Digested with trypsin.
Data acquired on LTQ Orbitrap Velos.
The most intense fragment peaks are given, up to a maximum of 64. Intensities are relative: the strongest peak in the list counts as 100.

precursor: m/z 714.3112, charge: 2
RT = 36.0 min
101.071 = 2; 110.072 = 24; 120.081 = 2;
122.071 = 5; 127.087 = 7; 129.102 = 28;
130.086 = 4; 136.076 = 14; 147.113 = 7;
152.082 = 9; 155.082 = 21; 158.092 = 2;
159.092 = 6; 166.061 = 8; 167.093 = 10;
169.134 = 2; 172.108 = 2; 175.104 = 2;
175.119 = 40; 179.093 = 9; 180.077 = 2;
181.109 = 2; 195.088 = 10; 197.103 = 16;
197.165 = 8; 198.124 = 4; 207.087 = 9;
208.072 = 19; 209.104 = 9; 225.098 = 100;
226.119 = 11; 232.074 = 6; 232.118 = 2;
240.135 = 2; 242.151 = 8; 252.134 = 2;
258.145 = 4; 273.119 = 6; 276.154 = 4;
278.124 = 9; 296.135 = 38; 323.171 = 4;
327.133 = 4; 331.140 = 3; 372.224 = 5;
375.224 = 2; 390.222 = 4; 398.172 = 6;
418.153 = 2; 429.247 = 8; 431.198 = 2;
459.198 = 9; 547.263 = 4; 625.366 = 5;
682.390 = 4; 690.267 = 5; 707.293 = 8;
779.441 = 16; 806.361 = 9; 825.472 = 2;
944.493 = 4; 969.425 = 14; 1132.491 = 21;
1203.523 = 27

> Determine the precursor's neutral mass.
The calculation (m/z − 1.00728) × 2 returns 1426.608 Da.

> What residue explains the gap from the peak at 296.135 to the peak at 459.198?
The spacing comes out at 163.063. That corresponds to tyrosine (Y), residue mass 163.063.

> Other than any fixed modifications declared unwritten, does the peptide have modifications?
Yes. Present: carbamidomethylation on C7.

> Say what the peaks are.
175.119 = y1 +R, 547.263 = y4 +AWD, 707.293 = y5 +C[Carbamidomethyl], 806.361 = y6 +V, 969.425 = y7 +Y, 1132.491 = y8 +Y, 1203.523 = y9 +A, 225.098 = b2 +SH, 296.135 = b3 +A, 459.198 = b4 +Y, 158.092 = y1-NH3, 273.119 = y2-NH3, 690.267 = y5-NH3, 207.087 = b2-H2O, 278.124 = b3-H2O, 197.103 = a2, 181.109 = HA-CO internal, 209.104 = HA internal, 232.074 = C[Carbamidomethyl]A internal, 327.133 = YY internal, 398.172 = AYY internal, 418.153 = C[Carbamidomethyl]AW internal, 110.072 = H immonium, 136.076 = Y immonium, 159.092 = W immonium

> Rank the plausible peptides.
#1 SHAYYVC[Carbamidomethyl]AWDR, probability 0.99

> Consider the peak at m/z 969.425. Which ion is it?
The signal at m/z 969.425 is annotated y7: the last 7 residues (YVCAWDR), charge 1+.

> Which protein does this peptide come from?
Myeloid-associated differentiation marker (MYADM, Q96S97), residues 282 to 292.